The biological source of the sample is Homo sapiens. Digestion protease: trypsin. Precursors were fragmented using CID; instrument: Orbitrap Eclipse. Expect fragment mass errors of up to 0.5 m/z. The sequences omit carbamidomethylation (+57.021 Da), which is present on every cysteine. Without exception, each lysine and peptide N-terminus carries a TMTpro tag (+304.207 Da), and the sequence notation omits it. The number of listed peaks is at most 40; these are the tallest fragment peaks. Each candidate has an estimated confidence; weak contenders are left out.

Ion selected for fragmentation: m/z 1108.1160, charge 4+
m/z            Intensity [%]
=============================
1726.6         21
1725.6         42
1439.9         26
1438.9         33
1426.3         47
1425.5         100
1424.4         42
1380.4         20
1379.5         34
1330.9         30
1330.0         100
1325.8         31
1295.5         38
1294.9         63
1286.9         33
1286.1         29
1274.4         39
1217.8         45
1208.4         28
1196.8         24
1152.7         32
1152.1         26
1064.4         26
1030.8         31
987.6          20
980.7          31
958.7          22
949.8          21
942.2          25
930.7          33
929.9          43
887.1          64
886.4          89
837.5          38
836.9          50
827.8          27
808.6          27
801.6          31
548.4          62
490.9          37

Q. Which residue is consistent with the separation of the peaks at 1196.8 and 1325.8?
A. Gap 129.0: glutamate (E), residue mass 129.0.

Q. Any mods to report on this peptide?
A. Negative.

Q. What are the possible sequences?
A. KAPGFGGFGSSAVSGGSTAAMITETIIETDKPK
Confidence: near certain, 99%
Runners-up: none

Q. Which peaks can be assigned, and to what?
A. y3 2+ (490.9), y2 (548.4), b11 2+ (801.6), b2 (808.6), b12 2+ (836.9), b13 2+ (886.4), b14 2+ (929.9), y11 2+ (942.2), b15-H2O 2+ (949.8), b15 2+ (958.7), y3 (980.7), b17 2+ (1030.8), y13 2+ (1064.4), b20 2+ (1152.1), y5 (1196.8), y31 3+ or b21-H2O 2+ (1208.4), b21 2+ (1217.8), b22 2+ (1274.4), y19 2+ (1286.1), b31 3+ (1294.9), y6 (1325.8), y20 2+ (1330.0), y21 2+ (1379.5), y7 (1438.9), b30 2+ (1725.6)

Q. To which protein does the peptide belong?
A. Coatomer subunit delta (ARCN1, P48444), residues 179 to 211.

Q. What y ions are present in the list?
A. y2, y3, y5, y6, y7, y11, y13, y19, y20 and y21.

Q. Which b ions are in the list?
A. b2, b11, b12, b13, b14, b15, b17, b20, b21, b22, b30 and b31.

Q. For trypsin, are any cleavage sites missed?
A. 1 in total, after K1.